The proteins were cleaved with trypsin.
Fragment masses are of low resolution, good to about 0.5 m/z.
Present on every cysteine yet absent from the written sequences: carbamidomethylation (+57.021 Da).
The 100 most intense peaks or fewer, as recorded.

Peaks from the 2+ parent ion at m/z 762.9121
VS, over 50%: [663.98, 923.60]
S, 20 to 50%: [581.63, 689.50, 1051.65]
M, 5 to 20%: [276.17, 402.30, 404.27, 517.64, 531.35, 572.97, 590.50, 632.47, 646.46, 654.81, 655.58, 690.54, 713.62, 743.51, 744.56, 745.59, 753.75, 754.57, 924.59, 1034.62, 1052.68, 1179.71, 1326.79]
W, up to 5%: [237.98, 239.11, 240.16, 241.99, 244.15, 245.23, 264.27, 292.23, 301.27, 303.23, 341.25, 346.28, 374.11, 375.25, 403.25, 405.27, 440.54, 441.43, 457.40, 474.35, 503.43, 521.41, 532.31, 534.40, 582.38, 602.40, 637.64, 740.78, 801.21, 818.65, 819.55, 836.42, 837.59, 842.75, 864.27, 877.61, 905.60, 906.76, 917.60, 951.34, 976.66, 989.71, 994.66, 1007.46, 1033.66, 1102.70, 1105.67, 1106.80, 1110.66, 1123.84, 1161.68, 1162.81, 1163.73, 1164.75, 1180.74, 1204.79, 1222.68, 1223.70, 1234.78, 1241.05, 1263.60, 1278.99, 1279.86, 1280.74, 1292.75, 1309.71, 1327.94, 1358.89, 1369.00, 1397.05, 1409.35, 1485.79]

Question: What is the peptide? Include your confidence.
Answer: VVFQQYAGTEVKR (prob. 0.99)

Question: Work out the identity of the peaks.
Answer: y11^2 = 663.98, y8 = 923.60, y9 = 1051.65, y6 = 689.50, y10-H2O^2 = 581.63, precursor-H2O^2 = 753.75, y12^2 = 713.62, y8 isotope = 924.59, y9 isotope = 1052.68, y9-H2O^2 = 517.64, y4 = 531.35, y10 = 1179.71, y11 = 1326.79, y6 isotope = 690.54, y3 = 402.30, y5 = 632.47, y10^2 = 590.50, y7-NH3 = 743.51, y9-NH3 = 1034.62, b4 = 474.35, b7 = 836.42, b5 = 602.40, y11 isotope = 1327.94, y10 isotope = 1180.74, y10-NH3 = 1162.81, b3 = 346.28, y8-H2O = 905.60, y4 isotope = 532.31, y9-H2O = 1033.66, b10-H2O = 1105.67, b11 = 1222.68, b7 isotope = 837.59, b10-H2O isotope = 1106.80, y10-NH3 isotope = 1163.73, y8-H2O isotope = 906.76, b11 isotope = 1223.70

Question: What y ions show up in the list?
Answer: y3, y4, y5, y6, y8, y9, y10, y11 and y12.

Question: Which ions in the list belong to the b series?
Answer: b3, b4, b5, b7 and b11.

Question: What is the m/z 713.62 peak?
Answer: The peak at m/z 713.62 is assigned to y12^2, which represents the last 12 residues (VFQQYAGTEVKR), charge 2+.

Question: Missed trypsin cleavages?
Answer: The peptide has 1, after K12.